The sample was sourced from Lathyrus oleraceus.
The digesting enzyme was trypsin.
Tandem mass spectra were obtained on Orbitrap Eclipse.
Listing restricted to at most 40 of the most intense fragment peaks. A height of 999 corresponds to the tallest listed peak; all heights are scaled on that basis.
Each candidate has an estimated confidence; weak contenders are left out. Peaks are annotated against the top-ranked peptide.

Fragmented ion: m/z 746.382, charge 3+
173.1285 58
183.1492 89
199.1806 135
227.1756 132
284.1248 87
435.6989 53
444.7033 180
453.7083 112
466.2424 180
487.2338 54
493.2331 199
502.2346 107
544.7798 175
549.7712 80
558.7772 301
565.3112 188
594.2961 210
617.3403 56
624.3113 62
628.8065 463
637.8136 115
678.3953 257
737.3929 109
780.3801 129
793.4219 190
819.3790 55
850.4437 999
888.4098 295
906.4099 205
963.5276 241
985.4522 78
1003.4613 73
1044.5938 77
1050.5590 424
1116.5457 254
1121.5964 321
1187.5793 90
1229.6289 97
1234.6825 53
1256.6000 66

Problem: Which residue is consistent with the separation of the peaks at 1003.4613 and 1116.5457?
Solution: Difference 113.0844, in line with leucine or isoleucine (L/I) (residue mass 113.0841).

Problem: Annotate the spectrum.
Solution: 466.24 -> y4; 565.31 -> y5 +V; 678.40 -> y6 +L; 793.42 -> y7 +D; 850.44 -> y8 +G; 963.53 -> y9 +L; 1050.56 -> y10 +S; 1121.60 -> y11 +A; 1234.68 -> y12 +L; 819.38 -> b8; 906.41 -> b9 +S; 453.71 -> b9++; 1003.46 -> b10 +P; 502.23 -> b10++; 1116.55 -> b11 +L; 558.78 -> b11++; 1187.58 -> b12 +A; 594.30 -> b12++; 637.81 -> b13++ +S; 780.38 -> b16++ +LGD; 284.12 -> b3-H2O; 444.70 -> b9-H2O++; 985.45 -> b10-H2O; 493.23 -> b10-H2O++; 549.77 -> b11-H2O++; 1256.60 -> b13-H2O; 628.81 -> b13-H2O++

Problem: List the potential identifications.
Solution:
1. DSVVHGHSSPLASLGDLVFGSR (firm)